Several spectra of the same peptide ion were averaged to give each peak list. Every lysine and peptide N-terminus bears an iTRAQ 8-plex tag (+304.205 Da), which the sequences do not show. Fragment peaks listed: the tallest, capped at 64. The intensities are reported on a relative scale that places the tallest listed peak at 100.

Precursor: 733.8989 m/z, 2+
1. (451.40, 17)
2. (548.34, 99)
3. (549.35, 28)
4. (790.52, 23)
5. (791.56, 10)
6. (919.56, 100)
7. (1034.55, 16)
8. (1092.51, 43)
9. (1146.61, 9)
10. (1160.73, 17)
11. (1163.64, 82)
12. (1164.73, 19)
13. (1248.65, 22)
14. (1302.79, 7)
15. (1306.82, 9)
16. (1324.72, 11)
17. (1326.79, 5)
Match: AGDEQLNLFR
Confidence: fairly confident
Formula: C57[13C]7H103N18[15N]O20 | Intensity explained: 57% | Backbone bonds with an ion: 4 of 9 | Protein match: Glycine--tRNA ligase, mitochondrial 1 (At1g29880, O23627) | Taxon: Arabidopsis thaliana | Order taken from the database: A1-G2, Q5-L6, N7-R10
Marked peaks:
451.40: y7-H2O++
548.34: b3
549.35: y4
790.52: y6
791.56: y6 isotope
919.56: y7
1034.55: y8

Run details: In terms of species, the sample is from Arabidopsis thaliana. Fragmented using CID. MS2 resolution: low (0.5 m/z tolerance).